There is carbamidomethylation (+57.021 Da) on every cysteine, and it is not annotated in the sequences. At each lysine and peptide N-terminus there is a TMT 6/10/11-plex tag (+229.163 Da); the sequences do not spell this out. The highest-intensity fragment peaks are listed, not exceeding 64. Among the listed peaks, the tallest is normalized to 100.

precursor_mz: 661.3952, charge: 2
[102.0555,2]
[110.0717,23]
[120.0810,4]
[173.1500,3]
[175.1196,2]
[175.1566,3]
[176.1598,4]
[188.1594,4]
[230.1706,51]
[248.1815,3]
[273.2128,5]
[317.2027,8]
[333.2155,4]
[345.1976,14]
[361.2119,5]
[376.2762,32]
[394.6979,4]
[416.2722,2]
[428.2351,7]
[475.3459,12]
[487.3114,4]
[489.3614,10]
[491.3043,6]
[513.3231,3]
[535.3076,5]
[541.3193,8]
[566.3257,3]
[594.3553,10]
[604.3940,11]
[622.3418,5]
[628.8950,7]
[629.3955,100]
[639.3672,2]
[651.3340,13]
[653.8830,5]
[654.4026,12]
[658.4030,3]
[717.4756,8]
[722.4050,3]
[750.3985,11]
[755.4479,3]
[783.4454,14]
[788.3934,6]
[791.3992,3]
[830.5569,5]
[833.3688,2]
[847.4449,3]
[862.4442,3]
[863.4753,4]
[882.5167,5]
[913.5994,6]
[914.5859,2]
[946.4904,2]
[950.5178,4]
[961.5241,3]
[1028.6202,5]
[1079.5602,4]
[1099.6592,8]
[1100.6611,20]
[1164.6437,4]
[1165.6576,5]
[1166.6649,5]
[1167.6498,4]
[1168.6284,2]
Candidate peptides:
  DM[Oxidation]LLEVK 99%
Modified residues: oxidation on M2 | Molecular formula: C53[13C]8H106N10[15N]2O17S | Intensity explained: 55% | Backbone bonds with an ion: 6 of 6 | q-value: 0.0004 | Neutral mass: 1320.776 Da
Annotated peaks:
- 376.2762: y1
- 475.3459: y2
- 604.3940: y3
- 717.4756: y4
- 830.5569: y5
- 345.1976: b1
- 847.4449: b5
- 913.5994: y6-CH4SO
- 428.2351: b2-CH4SO
- 541.3193: b3-CH4SO
- 654.4026: b4-CH4SO
- 783.4454: b5-CH4SO
- 882.5167: b6-CH4SO
- 317.2027: a1
- 629.3955: p-CH4SO 2+
- 102.0555: imm(E)
- 230.1706: intact tag
Another precursor seems to contribute: GTFSQLSELHCDK (3+, m/z 660.68): y2 491.3043, b3 535.3076, b4 622.3418, y3 651.3340, b5 750.3985, y4 788.3934, b7 950.5178, b8 1079.5602

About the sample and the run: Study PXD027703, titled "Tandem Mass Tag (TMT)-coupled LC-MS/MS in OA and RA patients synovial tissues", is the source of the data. The sample analysed here came from Homo sapiens. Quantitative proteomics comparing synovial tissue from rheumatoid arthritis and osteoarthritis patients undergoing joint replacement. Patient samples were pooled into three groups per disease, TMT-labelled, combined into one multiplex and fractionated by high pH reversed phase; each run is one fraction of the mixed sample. Sample details: run type: fraction series; material: synovial tissue; mixed groups: rheumatoid arthritis pools and osteoarthritis pools; extract: high pH reversed-phase peptide fraction. Proteolysis was carried out with trypsin. Setup: Q Exactive, HCD.